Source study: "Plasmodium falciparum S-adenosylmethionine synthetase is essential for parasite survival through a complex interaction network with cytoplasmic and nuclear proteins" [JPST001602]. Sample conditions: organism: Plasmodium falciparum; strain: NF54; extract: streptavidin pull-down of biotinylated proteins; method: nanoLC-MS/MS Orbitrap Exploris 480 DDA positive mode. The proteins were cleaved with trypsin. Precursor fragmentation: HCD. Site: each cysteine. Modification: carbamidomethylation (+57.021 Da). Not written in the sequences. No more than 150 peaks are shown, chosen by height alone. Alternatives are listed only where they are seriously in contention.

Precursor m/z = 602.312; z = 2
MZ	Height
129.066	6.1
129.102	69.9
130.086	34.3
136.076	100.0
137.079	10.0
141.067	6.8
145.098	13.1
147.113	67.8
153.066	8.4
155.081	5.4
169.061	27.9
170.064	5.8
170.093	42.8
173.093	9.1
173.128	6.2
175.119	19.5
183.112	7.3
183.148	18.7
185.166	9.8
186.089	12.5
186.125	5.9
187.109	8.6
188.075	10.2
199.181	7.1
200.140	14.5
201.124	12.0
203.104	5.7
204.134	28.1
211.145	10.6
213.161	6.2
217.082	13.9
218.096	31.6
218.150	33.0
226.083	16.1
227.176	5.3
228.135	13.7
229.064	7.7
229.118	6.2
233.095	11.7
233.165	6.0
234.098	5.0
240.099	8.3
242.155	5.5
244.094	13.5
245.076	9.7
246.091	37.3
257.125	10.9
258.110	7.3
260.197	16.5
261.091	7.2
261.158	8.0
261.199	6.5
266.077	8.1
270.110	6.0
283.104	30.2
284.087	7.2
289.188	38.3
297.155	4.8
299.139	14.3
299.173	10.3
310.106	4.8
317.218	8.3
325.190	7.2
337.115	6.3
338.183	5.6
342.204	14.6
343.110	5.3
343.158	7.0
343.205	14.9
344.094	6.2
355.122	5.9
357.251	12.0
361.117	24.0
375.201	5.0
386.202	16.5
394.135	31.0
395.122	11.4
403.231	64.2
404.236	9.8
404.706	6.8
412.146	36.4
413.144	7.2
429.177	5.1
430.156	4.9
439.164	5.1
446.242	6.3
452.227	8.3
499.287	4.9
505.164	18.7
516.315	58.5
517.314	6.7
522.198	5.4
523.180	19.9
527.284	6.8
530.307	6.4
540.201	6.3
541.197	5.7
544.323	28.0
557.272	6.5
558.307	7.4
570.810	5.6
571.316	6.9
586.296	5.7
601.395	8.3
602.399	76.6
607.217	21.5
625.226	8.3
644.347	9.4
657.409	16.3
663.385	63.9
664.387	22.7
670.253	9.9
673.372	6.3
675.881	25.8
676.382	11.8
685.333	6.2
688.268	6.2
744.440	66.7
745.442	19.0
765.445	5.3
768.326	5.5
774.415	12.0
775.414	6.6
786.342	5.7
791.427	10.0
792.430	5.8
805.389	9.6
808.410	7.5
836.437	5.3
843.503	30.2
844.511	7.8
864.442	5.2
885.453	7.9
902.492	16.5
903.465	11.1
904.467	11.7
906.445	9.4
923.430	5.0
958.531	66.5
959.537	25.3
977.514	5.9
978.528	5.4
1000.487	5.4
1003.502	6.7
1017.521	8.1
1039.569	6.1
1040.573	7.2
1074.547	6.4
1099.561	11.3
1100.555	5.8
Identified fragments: 175.12 y_1, 218.10 a_2, 229.06 b_2-NH3, 246.09 b_2, 343.11 b_3-H2O, 344.09 b_3-NH3, 361.12 b_3, 527.28 y_5-NH3, 544.32 y_5, 657.41 y_6, 744.44 y_7, 745.44 y_7 iso1, 843.50 y_8, 844.51 y_8 iso1, 958.53 y_9, 959.54 y_9 iso1
Rank 1: NMDVSIANALR
Estimated confidence: confident
Other candidates: none found
Molecular formula: C49H86N16O17S; Calculated mass: 1202.6078 Da; Intensity explained: 18%; Bond coverage: 6 of 10; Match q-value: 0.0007; Stretches of unproven order: N1-M2, A7-L10
Another precursor seems to contribute: AEDHFSVIDFNQNIR/3 at m/z 602.29, with 530.31 y_4, 644.35 y_5, 786.34 b_7, 906.45 y_7